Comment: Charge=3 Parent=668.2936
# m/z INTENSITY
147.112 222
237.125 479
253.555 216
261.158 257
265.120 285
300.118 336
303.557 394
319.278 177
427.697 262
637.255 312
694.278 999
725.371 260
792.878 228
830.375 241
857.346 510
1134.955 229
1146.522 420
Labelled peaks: y(1) +K 147.112 | y(2) +N 261.158 | y(5) +C[Propionamide]SD 637.255 | y(6) +G 694.278 | y(7) +Y 857.346 | b(2) +YT 265.120 | b(10) 1146.522 | a(2) 237.125
Leading candidate: YTIGHAWTTDYGC[Propionamide]SDNK (90%)
Modifications: propionamide on C13
Monoisotopic mass: 2001.8527 Da
Mass error: +3.1 ppm
Matched intensity: 60%
Bonds covered: 6 of 16
From protein: Prolyl endopeptidase (PREP, Q9XTA2)
Position in protein: 589-605
Residues the ladder does not order: Y1-T2, I3-D10, C13-D15

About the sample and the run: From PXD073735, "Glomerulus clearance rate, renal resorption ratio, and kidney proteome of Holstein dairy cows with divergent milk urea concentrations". The specimen is from Bos taurus. Recorded for this sample: strain: German Holstein; material: kidney cortex and medulla; medium: total mixed ration, 15% crude protein. The protease used was trypsin. The spectra were recorded on Q Exactive HF.